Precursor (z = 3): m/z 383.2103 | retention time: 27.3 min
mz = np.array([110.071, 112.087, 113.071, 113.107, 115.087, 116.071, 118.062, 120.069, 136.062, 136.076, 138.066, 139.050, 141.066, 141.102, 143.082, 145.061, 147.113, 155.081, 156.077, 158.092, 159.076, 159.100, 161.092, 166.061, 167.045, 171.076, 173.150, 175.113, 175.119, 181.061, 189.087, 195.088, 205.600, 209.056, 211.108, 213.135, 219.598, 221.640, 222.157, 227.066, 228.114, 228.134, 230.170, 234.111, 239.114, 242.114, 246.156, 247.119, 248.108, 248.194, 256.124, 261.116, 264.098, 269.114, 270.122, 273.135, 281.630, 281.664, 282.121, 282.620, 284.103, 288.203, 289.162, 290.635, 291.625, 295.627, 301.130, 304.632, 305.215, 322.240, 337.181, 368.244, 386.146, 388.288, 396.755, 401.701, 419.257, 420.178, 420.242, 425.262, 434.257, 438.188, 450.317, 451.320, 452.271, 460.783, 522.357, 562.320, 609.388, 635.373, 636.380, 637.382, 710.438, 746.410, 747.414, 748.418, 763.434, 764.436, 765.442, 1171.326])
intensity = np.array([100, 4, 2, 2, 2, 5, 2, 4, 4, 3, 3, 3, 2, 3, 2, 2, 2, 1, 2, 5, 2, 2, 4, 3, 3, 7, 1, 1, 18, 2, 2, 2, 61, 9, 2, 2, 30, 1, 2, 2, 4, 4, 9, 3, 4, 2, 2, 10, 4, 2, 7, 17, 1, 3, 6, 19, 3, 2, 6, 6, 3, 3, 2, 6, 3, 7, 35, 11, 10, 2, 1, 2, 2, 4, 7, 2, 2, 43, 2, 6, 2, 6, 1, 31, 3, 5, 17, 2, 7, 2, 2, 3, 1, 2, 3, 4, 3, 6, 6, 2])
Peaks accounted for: y1 +K[+304.2071] at 451.320; y2 +A at 522.357; y3 +S at 609.388; y4 +T at 710.438; b2 +HY at 301.130; b3 +H at 438.188; b3 2+ at 219.598; b4 2+ +T at 270.122; b3-H2O at 420.178; b4-H2O 2+ at 261.116; b5-H2O 2+ at 304.632; a2 at 273.135; int SA-H2O at 141.066; int SA at 159.076; int TS-CO at 161.092; int TS-H2O at 171.076; int TS at 189.087; int HT at 239.114; imm H at 110.071; imm Y at 136.076; cleaved tag at 305.215
Top candidate: HYHTSAK[+304.2071] [95%]
PTMs: a TMTpro tag on K7 | Elemental formula: C45[13C]7H79N13[15N]2O14 | Theoretical neutral mass: 1146.6106 Da | Backbone bonds with an ion: 5 of 6 | Organism: Homo sapiens | Observed mass: 1146.609 Da | Stretches of unproven order: H1-Y2

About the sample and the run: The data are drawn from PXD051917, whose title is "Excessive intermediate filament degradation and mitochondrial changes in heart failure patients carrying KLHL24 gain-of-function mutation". The sample derives from Homo sapiens. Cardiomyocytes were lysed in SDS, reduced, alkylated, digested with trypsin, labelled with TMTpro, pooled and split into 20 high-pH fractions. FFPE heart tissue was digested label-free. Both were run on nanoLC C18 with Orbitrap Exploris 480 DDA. The sample was digested using trypsin. Fragmentation: HCD; instrument: Orbitrap Exploris 480.